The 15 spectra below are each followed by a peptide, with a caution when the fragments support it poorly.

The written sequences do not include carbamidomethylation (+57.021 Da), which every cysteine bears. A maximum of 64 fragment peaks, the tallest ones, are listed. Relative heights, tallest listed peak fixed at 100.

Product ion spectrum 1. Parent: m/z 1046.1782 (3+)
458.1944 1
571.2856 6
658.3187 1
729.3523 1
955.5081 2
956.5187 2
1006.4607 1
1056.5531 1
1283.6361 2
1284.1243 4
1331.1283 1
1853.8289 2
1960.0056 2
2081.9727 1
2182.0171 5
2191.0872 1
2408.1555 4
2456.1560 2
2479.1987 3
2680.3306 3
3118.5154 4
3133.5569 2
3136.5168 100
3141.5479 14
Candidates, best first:
* SPSWISASMTEPLEHAEGVATPPVGEVTEK 90%
Explained peaks: 571.2856 (b5); 658.3187 (b6); 729.3523 (b7); 955.5081 (y9); 956.5187 (y9 13C); 1056.5531 (y10); 1283.6361 (y25^2); 1331.1283 (b26^2); 1853.8289 (b17); 1960.0056 (y19); 2182.0171 (b21); 2408.1555 (y23); 2479.1987 (y24); 3136.5168 (precursor)

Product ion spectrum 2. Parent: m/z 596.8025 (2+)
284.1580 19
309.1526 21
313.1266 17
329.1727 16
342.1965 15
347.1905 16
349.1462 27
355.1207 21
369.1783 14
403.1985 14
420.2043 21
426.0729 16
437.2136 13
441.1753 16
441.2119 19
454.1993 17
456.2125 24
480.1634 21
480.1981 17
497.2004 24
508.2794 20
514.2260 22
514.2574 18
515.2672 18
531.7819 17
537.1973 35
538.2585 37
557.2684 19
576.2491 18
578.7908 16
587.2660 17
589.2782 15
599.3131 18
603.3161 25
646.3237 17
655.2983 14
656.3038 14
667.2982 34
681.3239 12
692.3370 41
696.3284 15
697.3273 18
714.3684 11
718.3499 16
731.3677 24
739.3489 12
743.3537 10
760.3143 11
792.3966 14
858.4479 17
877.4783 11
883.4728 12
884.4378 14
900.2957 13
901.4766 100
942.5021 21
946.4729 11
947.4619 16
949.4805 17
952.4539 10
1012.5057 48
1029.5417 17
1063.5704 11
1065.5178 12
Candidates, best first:
* YQGLQQQEAK 99%
Explained peaks: 347.1905 (y3); 349.1462 (b3); 514.2260 (int(QQQE)); 515.2672 (y9^2); 603.3161 (y5); 718.3499 (b6); 731.3677 (y6); 883.4728 (y8-18); 884.4378 (y8-17); 901.4766 (y8); 1012.5057 (y9-17); 1029.5417 (y9)

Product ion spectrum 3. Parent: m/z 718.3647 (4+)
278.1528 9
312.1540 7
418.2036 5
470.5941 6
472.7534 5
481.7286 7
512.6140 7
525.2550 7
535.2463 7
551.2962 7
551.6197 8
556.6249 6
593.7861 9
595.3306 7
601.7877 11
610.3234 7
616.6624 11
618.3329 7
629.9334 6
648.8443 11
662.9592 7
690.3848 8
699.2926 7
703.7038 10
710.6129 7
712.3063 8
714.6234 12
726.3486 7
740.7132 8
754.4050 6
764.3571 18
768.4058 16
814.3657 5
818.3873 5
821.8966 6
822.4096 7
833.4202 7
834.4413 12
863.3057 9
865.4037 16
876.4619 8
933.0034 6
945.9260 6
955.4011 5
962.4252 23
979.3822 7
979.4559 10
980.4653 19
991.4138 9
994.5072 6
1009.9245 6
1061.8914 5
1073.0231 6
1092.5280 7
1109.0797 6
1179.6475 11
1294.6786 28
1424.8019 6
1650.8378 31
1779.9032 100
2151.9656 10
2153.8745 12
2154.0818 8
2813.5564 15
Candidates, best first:
* LQEHLKPYAVDLQDQINTQTQEMK 90%
Explained peaks: 278.1528 (y2); 512.6140 (b13^3); 535.2463 (y4); 601.7877 (y10-18^2); 764.3571 (y6); 768.4058 (b13^2); 865.4037 (y7); 962.4252 (y8-17); 979.4559 (y8); 994.5072 (b17-18^2); 1092.5280 (y9); 1109.0797 (b19-18^2); 1179.6475 (b10); 1294.6786 (b11); 1650.8378 (b14)

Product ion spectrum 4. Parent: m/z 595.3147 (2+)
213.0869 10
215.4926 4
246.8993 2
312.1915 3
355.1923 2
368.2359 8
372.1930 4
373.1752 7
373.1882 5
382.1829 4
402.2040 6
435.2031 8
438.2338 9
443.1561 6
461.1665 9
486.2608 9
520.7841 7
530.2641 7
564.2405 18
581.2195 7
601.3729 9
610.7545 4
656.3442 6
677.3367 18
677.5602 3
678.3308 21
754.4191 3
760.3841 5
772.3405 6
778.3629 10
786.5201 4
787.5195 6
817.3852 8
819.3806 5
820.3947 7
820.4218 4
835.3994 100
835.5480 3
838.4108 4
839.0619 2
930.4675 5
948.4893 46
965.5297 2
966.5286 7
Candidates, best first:
* AGLLGTLEEMR 99%
Explained peaks: 435.2031 (y3); 564.2405 (y4); 677.3367 (y5); 778.3629 (y6); 817.3852 (y7-18); 835.3994 (y7); 930.4675 (y8-18); 948.4893 (y8)

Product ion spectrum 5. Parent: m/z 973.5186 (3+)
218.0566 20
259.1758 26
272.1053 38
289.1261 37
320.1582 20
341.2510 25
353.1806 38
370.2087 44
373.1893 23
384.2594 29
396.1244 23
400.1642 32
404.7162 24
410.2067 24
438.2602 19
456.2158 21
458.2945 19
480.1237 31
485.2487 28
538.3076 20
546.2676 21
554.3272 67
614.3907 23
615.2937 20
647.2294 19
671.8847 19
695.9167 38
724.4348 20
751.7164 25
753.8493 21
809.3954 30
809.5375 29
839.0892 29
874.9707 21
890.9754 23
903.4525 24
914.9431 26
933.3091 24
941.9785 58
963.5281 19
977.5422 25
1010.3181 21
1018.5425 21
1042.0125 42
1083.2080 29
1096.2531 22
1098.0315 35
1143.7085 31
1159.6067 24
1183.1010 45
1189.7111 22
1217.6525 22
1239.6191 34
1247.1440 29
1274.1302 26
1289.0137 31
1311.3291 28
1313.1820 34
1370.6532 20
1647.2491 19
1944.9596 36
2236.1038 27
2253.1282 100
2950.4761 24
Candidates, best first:
* AILQQLGLNSTCDDSILVKTVCGVVSK 60%
Explained peaks: 554.3272 (b5); 724.4348 (b7); 977.5422 (y9); 1183.1010 (y22^2); 1189.7111 (y11); 1247.1440 (y23^2)

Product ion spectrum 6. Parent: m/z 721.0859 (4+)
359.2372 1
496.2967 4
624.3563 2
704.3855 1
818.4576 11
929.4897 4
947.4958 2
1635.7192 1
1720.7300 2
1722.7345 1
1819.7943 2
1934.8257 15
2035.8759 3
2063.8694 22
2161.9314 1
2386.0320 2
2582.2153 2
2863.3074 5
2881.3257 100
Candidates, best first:
* TTSSERSFFCPDCGRGFAHGQHLAR 60%
Explained peaks: 359.2372 (y3); 496.2967 (y4); 624.3563 (y5); 2035.8759 (a18); 2063.8694 (b18); 2386.0320 (b21)

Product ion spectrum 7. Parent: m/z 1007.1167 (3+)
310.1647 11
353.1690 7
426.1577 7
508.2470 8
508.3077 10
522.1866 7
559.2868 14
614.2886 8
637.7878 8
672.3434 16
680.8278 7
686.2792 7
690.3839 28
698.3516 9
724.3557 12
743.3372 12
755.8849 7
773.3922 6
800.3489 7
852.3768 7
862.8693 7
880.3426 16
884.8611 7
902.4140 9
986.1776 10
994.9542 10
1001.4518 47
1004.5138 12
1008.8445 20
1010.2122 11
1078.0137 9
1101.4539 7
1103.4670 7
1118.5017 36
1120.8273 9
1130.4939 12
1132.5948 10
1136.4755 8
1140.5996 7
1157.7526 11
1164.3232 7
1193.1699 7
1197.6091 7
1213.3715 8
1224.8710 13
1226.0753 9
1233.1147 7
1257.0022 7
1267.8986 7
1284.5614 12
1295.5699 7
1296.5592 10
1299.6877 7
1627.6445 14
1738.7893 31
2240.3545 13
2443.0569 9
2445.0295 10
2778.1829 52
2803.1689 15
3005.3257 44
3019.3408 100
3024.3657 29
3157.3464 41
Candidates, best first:
* QLTSFIEKGQEMCADYSENTFTEYK 90%
Explained peaks: 559.2868 (b5-18); 690.3839 (b6); 902.4140 (y7); 994.9542 (b17^2); 1001.4518 (precursor-17^3); 1101.4539 (y9-17); 1118.5017 (y9); 1132.5948 (b10); 1295.5699 (y21^2); 1627.6445 (y13); 1738.7893 (b15); 2443.0569 (y20); 2778.1829 (y23); 3019.3408 (precursor)

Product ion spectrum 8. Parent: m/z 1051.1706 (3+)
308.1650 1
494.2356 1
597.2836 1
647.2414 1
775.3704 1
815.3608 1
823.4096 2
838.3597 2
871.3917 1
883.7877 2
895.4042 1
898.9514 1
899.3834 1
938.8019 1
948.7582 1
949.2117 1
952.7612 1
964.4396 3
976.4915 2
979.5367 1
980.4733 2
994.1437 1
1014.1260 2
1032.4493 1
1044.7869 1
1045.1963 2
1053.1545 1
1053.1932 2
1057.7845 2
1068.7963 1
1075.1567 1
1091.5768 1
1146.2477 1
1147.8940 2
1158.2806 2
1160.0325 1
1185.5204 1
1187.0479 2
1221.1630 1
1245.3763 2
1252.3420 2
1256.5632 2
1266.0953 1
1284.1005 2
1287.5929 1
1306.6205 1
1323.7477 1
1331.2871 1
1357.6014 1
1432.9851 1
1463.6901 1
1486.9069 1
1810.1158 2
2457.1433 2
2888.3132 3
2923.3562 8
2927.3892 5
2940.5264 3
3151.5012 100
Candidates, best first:
* INPLFGHLDMHSGGQSGPMHGFGFGLPTSR 60%
Explained peaks: 308.1650 (b3-17); 1187.0479 (y23^2); 1284.1005 (y25^2); 1306.6205 (y12); 1357.6014 (y26^2); 3151.5012 (precursor)

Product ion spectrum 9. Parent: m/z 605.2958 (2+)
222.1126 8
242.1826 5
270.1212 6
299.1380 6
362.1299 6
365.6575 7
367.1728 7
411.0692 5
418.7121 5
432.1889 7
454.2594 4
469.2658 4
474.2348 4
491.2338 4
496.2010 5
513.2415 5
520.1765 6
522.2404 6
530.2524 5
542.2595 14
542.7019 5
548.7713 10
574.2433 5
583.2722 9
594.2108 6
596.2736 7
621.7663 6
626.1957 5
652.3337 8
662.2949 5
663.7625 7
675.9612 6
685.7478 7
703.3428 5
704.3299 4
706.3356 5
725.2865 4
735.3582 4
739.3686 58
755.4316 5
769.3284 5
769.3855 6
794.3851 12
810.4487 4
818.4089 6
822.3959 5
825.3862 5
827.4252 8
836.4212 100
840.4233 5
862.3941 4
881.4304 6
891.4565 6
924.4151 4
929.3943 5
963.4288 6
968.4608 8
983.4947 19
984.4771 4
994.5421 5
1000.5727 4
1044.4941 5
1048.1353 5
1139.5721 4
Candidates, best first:
* EPFPSSNYIR 90%
Explained peaks: 418.7121 (y7^2); 652.3337 (y5); 739.3686 (y6); 818.4089 (y7-18); 836.4212 (y7); 983.4947 (y8)

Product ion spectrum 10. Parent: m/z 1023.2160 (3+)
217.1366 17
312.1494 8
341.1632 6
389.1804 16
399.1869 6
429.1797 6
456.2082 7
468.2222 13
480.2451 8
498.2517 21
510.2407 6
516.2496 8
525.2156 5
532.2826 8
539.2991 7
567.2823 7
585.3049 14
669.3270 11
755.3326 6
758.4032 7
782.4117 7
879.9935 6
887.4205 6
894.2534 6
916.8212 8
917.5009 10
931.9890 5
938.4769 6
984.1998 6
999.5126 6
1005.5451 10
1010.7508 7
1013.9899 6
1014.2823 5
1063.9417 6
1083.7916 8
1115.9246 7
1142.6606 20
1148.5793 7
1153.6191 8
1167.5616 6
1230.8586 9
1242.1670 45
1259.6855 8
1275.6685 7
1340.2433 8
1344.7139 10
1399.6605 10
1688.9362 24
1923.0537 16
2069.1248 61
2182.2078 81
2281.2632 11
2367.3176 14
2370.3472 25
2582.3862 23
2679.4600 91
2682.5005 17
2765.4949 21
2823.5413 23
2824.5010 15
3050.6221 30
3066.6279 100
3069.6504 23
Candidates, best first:
* MLGSPVDSVLFYAITTLHNLLLHQEGAK 90%
Explained peaks: 217.1366 (a2); 389.1804 (b4); 399.1869 (int(SPVD)); 468.2222 (b5-18); 498.2517 (int(PVDSV)); 532.2826 (y5); 585.3049 (b6); 669.3270 (y6); 782.4117 (y7); 879.9935 (y16^2); 999.5126 (b10); 1242.1670 (y22^2); 1259.6855 (y11); 1340.2433 (y24^2); 2069.1248 (y18); 2182.2078 (y19); 2281.2632 (y20); 2582.3862 (y23); 2679.4600 (y24); 2823.5413 (y26)

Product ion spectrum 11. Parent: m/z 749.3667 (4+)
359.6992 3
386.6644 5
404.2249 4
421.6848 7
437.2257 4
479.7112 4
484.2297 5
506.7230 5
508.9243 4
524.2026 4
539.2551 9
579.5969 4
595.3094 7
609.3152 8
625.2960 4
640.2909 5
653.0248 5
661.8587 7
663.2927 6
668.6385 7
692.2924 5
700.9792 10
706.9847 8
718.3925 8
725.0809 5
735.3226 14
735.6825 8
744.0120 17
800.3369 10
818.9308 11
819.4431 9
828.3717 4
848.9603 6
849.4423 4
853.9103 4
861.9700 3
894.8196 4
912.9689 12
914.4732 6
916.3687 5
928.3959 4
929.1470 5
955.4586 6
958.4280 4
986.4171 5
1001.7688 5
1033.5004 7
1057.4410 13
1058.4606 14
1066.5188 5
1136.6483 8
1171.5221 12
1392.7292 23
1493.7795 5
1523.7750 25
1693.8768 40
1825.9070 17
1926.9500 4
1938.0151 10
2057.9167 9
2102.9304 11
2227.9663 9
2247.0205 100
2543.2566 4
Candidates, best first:
* SQVHSTCWALMGLMAVRHPDITAQER 90%
Explained peaks: 539.2551 (b5); 800.3369 (b7); 818.9308 (y14^2); 828.3717 (b15-18^2); 912.9689 (y16^2); 986.4171 (b8); 1033.5004 (b18^2); 1057.4410 (b9); 1066.5188 (y9); 1392.7292 (y12); 1523.7750 (y13); 1693.8768 (y15); 1938.0151 (y17); 2543.2566 (y22)

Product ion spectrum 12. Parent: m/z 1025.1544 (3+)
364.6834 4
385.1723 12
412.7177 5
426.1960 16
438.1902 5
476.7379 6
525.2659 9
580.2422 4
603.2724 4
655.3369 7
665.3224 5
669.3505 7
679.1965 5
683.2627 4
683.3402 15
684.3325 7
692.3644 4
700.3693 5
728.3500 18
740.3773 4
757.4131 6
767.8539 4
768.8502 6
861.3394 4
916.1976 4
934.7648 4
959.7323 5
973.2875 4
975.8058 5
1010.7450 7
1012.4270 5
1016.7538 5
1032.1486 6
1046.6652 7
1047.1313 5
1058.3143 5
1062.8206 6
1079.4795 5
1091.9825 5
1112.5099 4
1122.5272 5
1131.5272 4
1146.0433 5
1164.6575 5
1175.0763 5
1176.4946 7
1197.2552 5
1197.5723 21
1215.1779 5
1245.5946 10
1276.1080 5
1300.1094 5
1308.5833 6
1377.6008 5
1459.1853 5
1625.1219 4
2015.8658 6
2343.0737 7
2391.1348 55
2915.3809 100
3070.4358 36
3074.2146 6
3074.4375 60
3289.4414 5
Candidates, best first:
* SAPEAQVPPEYLWAPAKPPEEASEHDDL 60%
Explained peaks: 385.1723 (b4); 426.1960 (int(PEAQ)); 525.2659 (int(PEAQV)); 665.3224 (b7-18); 683.3402 (b7); 767.8539 (y14^2); 1245.5946 (y22^2); 2391.1348 (y21); 2915.3809 (y26)

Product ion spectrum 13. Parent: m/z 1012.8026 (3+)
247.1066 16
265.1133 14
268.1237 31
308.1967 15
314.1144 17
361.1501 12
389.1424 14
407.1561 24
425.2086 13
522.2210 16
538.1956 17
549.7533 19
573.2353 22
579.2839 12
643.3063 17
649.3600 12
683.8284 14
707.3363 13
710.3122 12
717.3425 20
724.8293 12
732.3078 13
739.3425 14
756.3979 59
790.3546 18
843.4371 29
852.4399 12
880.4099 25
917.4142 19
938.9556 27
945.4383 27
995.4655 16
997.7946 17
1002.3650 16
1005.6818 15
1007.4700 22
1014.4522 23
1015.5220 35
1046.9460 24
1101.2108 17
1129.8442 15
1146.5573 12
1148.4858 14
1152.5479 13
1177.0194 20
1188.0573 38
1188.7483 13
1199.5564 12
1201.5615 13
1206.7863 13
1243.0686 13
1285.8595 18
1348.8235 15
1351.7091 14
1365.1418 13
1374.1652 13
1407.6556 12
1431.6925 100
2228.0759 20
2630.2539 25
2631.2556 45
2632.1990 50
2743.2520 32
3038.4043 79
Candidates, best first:
* EYNPSAFDSHWLGTPSTMATSASSHLNK 90%
Explained peaks: 265.1133 (a2); 389.1424 (b3-18); 407.1561 (b3); 573.2353 (b5-18); 707.3363 (y14-18^2); 756.3979 (y7); 843.4371 (y8); 1015.5220 (y10); 1046.9460 (b19^2); 1146.5573 (y11); 1148.4858 (b10); 1188.0573 (y22^2); 1431.6925 (y14); 2228.0759 (y21); 2630.2539 (y25); 2631.2556 (y25 13C)

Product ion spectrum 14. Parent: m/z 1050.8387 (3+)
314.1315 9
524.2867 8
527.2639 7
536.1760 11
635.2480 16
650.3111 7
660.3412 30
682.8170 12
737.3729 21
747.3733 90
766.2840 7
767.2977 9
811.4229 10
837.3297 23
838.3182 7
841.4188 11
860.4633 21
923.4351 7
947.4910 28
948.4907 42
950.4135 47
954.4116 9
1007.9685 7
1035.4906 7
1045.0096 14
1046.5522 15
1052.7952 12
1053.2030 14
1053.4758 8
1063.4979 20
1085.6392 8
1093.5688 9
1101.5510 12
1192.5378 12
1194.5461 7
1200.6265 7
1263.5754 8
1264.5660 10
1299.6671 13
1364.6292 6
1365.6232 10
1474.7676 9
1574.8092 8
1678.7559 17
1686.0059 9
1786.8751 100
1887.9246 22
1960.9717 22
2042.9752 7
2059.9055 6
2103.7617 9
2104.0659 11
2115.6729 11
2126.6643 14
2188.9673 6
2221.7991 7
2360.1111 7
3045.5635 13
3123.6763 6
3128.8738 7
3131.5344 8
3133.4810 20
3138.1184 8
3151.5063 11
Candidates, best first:
* M(ox)GMEAVMALLEATPDTPACVVSLSGNQSVR 50%
* MGM(ox)EAVMALLEATPDTPACVVSLSGNQSVR 50%
Localization is not certain.
Explained peaks, assuming the first: 314.1315 (int(TPD)); 527.2639 (int(PACVV)); 536.1760 (b5); 635.2480 (b6); 660.3412 (y6); 737.3729 (y14^2); 747.3733 (y7); 766.2840 (b7); 837.3297 (b8); 860.4633 (y8); 947.4910 (y9); 950.4135 (b9); 1035.4906 (y20-18^2); 1046.5522 (y10); 1063.4979 (b10); 1192.5378 (b11); 1263.5754 (b12); 1364.6292 (b13); 1365.6232 (b13 13C); 1574.8092 (y15); 1786.8751 (y17); 1887.9246 (y18)

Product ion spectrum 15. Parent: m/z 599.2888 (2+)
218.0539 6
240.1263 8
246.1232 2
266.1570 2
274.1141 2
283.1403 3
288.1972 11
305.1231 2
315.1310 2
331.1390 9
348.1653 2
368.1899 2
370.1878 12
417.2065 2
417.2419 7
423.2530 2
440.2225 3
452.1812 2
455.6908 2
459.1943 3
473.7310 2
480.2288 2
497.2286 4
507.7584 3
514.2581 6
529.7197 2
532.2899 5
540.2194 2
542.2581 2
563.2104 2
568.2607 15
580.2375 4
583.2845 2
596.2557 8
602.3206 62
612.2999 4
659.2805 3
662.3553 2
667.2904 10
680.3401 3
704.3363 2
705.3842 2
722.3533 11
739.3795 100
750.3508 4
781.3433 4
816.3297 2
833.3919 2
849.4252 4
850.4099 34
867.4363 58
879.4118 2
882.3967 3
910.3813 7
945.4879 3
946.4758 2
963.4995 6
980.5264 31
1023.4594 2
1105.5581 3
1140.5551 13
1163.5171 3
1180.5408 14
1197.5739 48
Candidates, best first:
* GCLQHANELR 99%
Explained peaks: 218.0539 (b2); 288.1972 (y2); 331.1390 (b3); 370.1878 (y6^2); 417.2419 (y3); 455.6908 (b8^2); 459.1943 (b4); 514.2581 (y4-17); 568.2607 (a5); 596.2557 (b5); 602.3206 (y5); 667.2904 (b6); 722.3533 (y6-17); 739.3795 (y6); 781.3433 (b7); 849.4252 (y7-18); 850.4099 (y7-17); 867.4363 (y7); 910.3813 (b8); 963.4995 (y8-17); 980.5264 (y8); 1023.4594 (b9); 1140.5551 (y9); 1197.5739 (precursor)

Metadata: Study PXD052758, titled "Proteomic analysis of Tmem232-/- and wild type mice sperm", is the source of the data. Sample: Mus musculus. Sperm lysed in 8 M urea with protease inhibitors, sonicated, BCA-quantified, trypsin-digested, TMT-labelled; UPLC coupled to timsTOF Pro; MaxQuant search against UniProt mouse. Protease: trypsin. Measurements were performed with timsTOF Pro as the instrument. Note that fragments of known charge are reported as if singly charged.